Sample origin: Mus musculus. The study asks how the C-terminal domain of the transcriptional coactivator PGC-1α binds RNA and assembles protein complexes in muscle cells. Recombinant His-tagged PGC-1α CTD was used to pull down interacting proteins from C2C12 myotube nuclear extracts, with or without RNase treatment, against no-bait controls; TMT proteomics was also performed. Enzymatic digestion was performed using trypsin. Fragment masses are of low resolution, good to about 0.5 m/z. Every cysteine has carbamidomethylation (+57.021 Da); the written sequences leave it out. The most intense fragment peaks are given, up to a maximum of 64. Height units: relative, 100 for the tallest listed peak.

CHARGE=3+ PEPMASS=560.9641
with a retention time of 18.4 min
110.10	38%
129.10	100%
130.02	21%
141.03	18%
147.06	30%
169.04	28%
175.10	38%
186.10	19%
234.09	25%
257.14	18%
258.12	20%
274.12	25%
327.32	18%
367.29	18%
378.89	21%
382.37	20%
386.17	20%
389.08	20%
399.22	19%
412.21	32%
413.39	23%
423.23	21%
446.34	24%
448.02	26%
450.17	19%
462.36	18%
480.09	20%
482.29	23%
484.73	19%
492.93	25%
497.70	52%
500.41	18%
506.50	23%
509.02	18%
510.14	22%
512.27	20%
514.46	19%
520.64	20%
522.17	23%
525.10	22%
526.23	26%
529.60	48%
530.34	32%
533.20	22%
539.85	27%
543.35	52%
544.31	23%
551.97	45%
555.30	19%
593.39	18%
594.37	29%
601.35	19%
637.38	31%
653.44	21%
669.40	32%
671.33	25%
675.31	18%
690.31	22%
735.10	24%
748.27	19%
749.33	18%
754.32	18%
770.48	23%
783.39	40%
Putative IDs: {"GQGNKVSVQNGSIHQK": "99%"}
Modifications: none; Formula: C69H117N25O24; Theoretical neutral mass: 1679.8703 Da; Matched intensity: 26%; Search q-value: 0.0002; Neutral mass: 1679.870 Da
Annotation:
110.10: imm. H
129.10: y1-18
147.06: y1
169.04: b2-17
186.10: b2
257.14: y2-18
258.12: y2-17
412.21: y3
594.37: y5-18
669.40: y6
671.33: b7
770.48: b8
783.39: y7